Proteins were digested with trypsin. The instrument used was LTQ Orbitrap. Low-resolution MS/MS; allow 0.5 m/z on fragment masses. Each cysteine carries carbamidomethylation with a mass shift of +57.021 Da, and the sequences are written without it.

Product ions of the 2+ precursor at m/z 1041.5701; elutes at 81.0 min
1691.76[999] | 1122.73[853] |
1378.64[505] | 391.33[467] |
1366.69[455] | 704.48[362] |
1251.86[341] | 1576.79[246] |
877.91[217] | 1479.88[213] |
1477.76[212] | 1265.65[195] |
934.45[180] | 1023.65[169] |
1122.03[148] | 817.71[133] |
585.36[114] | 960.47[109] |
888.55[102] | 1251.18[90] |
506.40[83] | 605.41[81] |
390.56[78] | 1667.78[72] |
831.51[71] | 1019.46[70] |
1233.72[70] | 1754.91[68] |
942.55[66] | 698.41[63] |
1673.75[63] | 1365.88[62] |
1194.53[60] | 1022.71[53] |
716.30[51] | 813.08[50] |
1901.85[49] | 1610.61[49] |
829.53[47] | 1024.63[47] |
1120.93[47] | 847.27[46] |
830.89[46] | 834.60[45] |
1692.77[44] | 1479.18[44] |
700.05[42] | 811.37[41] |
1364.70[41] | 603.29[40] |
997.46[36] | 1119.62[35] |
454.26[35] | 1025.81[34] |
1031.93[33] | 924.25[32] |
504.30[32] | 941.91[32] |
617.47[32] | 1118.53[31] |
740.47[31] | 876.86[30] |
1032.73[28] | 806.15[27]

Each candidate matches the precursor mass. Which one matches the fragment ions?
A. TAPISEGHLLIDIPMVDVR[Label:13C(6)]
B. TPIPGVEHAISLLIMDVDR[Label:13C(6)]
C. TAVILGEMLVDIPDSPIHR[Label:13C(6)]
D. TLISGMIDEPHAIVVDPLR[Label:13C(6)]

Option: D; peptide: TLISGMIDEPHAIVVDPLR[Label:13C(6)].

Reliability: confident, 99%
Annotation:
b16: 1691.76
y10: 1122.73
b13: 1378.64
y3: 391.33
y12: 1366.69
y6: 704.48
y11: 1251.86
b15: 1576.79
y16^2+: 877.91
y13: 1479.88
b14: 1477.76
b12: 1265.65
y17^2+: 934.45
y7: 817.71
b6-H2O: 585.36
b9: 960.47
y8: 888.55
y4: 506.40
y5: 605.41
y15: 1667.78
b8: 831.51
y11-H2O: 1233.72
y16: 1754.91
b9-H2O: 942.55
b7-H2O: 698.41
b11: 1194.53
b7: 716.30
y15^2+: 834.60
b16 13C: 1692.77
b6: 603.29
b5-H2O: 454.26
y9-H2O^2+: 504.30
y11-H2O^2+: 617.47
y13^2+: 740.47
y14^2+: 806.15